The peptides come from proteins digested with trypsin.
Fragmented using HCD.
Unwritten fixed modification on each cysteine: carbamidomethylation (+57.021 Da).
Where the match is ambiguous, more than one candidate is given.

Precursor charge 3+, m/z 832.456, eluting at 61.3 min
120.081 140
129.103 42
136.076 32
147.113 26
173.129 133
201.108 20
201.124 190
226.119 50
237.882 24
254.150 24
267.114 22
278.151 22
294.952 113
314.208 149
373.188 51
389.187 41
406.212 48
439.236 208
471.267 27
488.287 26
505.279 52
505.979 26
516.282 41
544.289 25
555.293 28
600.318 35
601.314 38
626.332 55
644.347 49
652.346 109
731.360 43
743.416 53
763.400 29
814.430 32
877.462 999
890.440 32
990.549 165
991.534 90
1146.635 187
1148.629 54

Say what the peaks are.
y1+ 147.113
y2+ 278.151
y3+ 406.212
y4+ 505.279
y5+ 652.346
y7+ 877.462
y7++ 439.236
y8+ 990.549
y10+ 1146.635
b2+ 201.124
b3+ 314.208
b5+ 516.282
b7+ 644.347
b8+ 743.416
y1-H2O+ 129.103
y3-NH3+ 389.187
b6-H2O+ 555.293
b7-H2O+ 626.332
a2+ 173.129
PQ internal 226.119
PQF internal 373.188
PQFVQ internal 600.318
PQFVQM internal 731.360
imm(F) 120.081

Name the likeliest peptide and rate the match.
SLLMAGAVASSTFLGVIPQFVQMK 99%